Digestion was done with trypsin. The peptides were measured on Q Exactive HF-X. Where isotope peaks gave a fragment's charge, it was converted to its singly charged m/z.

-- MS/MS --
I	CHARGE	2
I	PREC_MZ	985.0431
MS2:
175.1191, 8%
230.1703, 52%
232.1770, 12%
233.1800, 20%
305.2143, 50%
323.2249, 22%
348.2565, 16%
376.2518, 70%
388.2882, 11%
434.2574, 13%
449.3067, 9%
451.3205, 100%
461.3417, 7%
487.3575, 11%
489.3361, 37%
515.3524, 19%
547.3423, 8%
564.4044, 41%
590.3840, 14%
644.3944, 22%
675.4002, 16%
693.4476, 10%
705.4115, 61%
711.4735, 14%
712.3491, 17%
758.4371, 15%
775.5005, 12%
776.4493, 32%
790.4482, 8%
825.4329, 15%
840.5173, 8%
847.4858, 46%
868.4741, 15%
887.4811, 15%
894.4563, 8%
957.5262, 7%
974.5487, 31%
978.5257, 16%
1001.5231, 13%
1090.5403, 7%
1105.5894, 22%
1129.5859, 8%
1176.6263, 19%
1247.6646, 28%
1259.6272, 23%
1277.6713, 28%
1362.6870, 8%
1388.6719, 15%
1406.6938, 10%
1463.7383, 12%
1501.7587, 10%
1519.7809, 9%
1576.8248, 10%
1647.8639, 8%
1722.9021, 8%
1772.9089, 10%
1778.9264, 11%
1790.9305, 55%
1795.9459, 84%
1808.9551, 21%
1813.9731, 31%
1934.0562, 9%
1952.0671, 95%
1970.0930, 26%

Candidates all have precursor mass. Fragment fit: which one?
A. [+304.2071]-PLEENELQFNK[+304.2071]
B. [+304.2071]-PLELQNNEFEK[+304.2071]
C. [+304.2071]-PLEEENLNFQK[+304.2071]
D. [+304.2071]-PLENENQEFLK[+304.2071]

D, which is [+304.2071]-PLENENQEFLK[+304.2071].

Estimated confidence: 0.99
Labelled peaks: tag ion = 305.21, y1 = 451.32, a2 = 487.36, b2 = 515.35, y2 = 564.40, b3 = 644.39, y3 = 711.47, b4 = 758.44, y4 = 840.52, b5 = 887.48, b6 = 1001.52, b7 = 1129.59, b9-NH3 = 1388.67, b10-NH3 = 1501.76